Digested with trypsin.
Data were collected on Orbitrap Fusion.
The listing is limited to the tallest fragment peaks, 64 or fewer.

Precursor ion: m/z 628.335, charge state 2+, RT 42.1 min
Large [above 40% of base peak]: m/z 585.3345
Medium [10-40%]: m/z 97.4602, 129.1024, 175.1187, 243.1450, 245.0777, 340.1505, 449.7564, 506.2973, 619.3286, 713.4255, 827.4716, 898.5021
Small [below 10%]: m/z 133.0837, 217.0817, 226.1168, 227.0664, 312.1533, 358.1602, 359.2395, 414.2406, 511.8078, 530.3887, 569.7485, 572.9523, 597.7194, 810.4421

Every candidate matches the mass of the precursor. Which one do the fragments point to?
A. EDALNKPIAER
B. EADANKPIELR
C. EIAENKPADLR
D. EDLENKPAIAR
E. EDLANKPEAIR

E = EDLANKPEAIR.

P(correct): 0.99
Ion assignments:
- 175.1187: y1
- 359.2395: y3
- 585.3345: y5
- 713.4255: y6
- 827.4716: y7
- 414.2406: y7^2
- 898.5021: y8
- 449.7564: y8^2
- 506.2973: y9^2
- 245.0777: b2
- 358.1602: b3
- 810.4421: y7-NH3
- 227.0664: b2-H2O
- 340.1505: b3-H2O
- 217.0817: a2
- 619.3286: precursor-H2O^2
- 243.1450: internal-NK